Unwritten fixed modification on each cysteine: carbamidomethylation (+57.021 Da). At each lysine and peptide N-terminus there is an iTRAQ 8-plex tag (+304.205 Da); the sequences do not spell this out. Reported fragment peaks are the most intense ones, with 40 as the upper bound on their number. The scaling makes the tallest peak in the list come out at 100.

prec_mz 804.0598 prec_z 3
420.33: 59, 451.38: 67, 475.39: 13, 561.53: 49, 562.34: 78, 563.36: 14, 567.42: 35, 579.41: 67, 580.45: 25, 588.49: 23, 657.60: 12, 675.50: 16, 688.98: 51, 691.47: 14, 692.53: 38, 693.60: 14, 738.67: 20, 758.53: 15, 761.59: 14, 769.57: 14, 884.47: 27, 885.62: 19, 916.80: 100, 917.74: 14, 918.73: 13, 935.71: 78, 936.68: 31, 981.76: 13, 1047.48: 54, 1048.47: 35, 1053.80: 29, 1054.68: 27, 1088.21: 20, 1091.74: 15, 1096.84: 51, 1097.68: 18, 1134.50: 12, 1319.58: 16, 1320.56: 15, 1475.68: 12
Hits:
1. DM(ox)DSDYSGQGVDQLQK: 99%
Elemental formula: C86[13C]14H160N26[15N]2O38S
Monoisotopic mass: 2409.1579 Da
Backbone bonds with an ion: 11 of 15
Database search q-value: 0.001
Source protein: Thymidylate synthase (Tyms, P45352)
Precursor neutral mass: 2409.158 Da
What each peak is:
mz,ion
916.80,b(14)²⁺
935.71,y(5)
579.41,y(2)
451.38,y(1)
420.33,b(1)
1047.48,b(6)
688.98,b(10)²⁺
692.53,y(3)
567.42,b(2)
1048.47,b(6)+i
936.68,y(5)+i
884.47,b(5)
580.45,y(2)+i
738.67,b(11)²⁺
885.62,b(5)+i
1319.58,b(9)
675.50,y(3)-NH3
1091.74,y(7)
1320.56,b(9)+i
693.60,y(3)+i
1475.68,b(11)
1134.50,b(7)

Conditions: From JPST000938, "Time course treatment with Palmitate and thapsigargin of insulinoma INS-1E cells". The sample analysed here came from Rattus rattus. The sample: material: INS-1E insulinoma cells; strain: INS-1E. Digestion was done with trypsin. The measurements used LTQ Orbitrap Velos as the mass spectrometer and CID for fragmentation. Fragments were measured at unit resolution, so match them within 0.5 m/z.